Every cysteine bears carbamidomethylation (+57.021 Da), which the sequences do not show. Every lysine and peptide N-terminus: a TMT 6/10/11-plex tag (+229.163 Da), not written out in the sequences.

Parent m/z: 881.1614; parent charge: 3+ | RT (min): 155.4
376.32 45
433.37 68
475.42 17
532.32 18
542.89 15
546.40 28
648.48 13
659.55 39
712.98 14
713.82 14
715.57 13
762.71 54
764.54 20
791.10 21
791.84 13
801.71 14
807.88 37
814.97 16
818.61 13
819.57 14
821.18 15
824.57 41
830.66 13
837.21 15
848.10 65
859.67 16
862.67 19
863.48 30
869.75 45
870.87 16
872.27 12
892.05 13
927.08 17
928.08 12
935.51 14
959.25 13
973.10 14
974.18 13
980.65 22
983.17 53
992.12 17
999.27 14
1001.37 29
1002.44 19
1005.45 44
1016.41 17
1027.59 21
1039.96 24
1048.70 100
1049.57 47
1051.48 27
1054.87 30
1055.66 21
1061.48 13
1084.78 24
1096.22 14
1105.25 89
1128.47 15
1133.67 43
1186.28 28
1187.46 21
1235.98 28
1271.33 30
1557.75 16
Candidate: SAGWGLAEWELQGPASLLLGK
P(correct): 0.99
Elemental formula: C117[13C]8H195N27[15N]2O33
Calculated monoisotopic mass: 2640.4681 Da
Error: -2.2 ppm
Explained intensity: 41%
Bond coverage: 10 of 20
From protein: Sesquipedalian-2 (PHETA2, Q6ICB4)
Precursor neutral mass: 2640.462 Da
Peak annotations:
mz,ion
1048.70,b(18)++
1105.25,b(19)++
433.37,y(2)
983.17,b(17)-H2O++
376.32,y(1)
1133.67,b(20)++
659.55,y(4)
807.88,b(13)++
546.40,y(3)
1084.78,y(9)
1027.59,y(8)
992.12,b(17)++
859.67,y(6)
1557.75,b(12)
542.89,y(9)++
821.18,y(13)++
1096.22,b(19)-H2O++
935.51,b(16)++
892.05,b(15)++
715.57,b(11)++

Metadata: The sample was taken from Homo sapiens. Proteins were subjected to digestion with trypsin. Precursors were fragmented using CID; instrument: Orbitrap Fusion Lumos. The fragment scans are low resolution (about ±0.5 m/z).